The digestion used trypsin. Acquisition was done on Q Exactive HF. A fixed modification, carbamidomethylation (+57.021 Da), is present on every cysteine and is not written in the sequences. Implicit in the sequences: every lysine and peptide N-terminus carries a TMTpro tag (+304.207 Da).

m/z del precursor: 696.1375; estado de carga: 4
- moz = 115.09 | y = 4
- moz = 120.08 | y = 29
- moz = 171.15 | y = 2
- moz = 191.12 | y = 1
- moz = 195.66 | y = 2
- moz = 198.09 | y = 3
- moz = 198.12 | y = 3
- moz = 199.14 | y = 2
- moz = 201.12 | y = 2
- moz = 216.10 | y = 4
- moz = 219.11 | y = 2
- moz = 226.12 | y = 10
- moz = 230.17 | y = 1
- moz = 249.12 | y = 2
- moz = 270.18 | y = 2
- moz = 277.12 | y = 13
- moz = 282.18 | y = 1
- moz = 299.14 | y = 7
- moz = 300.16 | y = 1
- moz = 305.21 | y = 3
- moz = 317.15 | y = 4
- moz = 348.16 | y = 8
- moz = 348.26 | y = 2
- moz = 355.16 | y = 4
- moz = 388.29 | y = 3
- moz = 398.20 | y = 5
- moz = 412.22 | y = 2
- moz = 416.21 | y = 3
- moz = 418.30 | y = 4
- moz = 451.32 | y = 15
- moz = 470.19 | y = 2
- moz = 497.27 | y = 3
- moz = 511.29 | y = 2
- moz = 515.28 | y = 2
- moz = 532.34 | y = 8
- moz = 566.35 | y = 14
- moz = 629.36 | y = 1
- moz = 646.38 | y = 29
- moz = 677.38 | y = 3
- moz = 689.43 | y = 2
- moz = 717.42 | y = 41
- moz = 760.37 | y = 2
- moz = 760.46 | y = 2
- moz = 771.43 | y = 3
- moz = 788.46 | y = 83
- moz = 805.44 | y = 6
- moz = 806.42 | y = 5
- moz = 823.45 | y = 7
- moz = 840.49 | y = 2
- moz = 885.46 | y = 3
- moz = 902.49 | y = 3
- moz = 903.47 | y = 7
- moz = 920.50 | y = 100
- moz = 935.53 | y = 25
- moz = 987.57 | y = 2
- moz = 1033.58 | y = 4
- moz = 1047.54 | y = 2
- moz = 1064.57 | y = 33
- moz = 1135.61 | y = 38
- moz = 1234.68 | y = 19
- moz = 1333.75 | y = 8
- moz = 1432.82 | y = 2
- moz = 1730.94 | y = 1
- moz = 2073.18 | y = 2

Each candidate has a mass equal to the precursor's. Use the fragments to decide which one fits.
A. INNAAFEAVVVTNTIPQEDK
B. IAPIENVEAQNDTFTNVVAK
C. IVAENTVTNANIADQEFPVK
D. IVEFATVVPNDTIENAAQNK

A, peptide INNAAFEAVVVTNTIPQEDK.

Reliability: almost certain, 99%
What each peak is:
y_1: 451.32
y_2: 566.35
y_4: 823.45
y_5: 920.50
y_6: 1033.58
b_1: 418.30
b_2: 532.34
b_3: 646.38
b_4: 717.42
b_5: 788.46
b_6: 935.53
b_7: 1064.57
b_8: 1135.61
b_9: 1234.68
b_10: 1333.75
b_11: 1432.82
y_3-H2O: 677.38
y_4-H2O: 805.44
y_4-NH3: 806.42
y_5-H2O: 902.49
y_5-NH3: 903.47
b_3-NH3: 629.36
b_5-NH3: 771.43
b_7-NH3: 1047.54
b_14-H2O: 1730.94
a_4: 689.43
a_5: 760.46
int VV-CO: 171.15
int AF-CO: 191.12
int TN-H2O: 198.09
int PQ-CO: 198.12
int VV: 199.14
int VT: 201.12
int TN: 216.10
int AF: 219.11
int PQ: 226.12
int FE-CO: 249.12
int AVV: 270.18
int FE: 277.12
int TNT-H2O: 299.14
int EAV: 300.16
int TNT: 317.15
int AFE: 348.16
int PQE: 355.16
int VTNT: 416.21
int PQED: 470.19
immonium F: 120.08
intact tag: 305.21